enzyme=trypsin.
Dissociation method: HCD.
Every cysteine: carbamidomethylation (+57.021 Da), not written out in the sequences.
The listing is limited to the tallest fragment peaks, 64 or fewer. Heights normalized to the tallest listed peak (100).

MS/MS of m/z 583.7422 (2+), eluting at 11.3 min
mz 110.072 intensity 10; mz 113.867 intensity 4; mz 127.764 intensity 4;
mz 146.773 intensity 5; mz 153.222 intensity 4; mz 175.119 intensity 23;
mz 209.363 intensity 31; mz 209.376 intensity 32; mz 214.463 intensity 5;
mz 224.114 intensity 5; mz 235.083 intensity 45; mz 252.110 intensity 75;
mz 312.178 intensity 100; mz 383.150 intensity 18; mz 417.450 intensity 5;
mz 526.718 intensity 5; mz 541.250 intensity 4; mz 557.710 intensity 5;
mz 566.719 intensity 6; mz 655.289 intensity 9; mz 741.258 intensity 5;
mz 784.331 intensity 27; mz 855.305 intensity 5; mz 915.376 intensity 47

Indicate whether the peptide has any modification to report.
None to report.

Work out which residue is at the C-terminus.
R = arginine.

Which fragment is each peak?
175.119: y1 +R | 312.178: y2 +H | 541.250: y5 +GGD | 655.289: y6 +N | 784.331: y7 +E | 915.376: y8 +M | 526.718: y9^2 +H | 252.110: b2 +NH | 383.150: b3 +M | 855.305: b8 | 235.083: b2-NH3 | 224.114: a2 | 110.072: Imm-H

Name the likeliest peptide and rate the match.
NHMENGGDHR - high, 99%

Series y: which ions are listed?
y1, y2, y5, y6, y7, y8 and y9.

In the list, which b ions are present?
b2, b3 and b8.

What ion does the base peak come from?
The ion y2 accounts for m/z 312.178: the last 2 residues (HR), charge 1+.

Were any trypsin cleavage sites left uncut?
No, none.